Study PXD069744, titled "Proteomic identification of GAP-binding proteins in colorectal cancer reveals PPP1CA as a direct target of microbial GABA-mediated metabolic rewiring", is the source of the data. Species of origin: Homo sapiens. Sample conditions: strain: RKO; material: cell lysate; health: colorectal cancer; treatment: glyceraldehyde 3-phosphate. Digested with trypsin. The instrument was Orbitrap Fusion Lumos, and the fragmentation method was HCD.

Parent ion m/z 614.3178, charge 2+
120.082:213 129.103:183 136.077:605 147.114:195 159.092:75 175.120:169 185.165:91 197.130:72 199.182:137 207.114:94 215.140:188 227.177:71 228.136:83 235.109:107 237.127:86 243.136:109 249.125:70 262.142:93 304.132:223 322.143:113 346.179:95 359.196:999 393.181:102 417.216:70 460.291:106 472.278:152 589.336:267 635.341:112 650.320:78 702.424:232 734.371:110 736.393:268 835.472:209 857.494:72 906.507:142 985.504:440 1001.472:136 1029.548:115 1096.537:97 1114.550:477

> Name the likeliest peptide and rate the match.
GTYAVTYIPDK
Probability correct: 0.99

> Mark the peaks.
147.114 y1, 262.142 y2, 359.196 y3, 472.278 y4, 635.341 y5, 736.393 y6, 835.472 y7, 906.507 y8, 322.143 b3, 393.181 b4, 129.103 y1-H2O, 304.132 b3-H2O, 207.114 internal YA-CO, 235.109 internal YA, 136.077 immonium Y

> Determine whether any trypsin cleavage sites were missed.
It has none.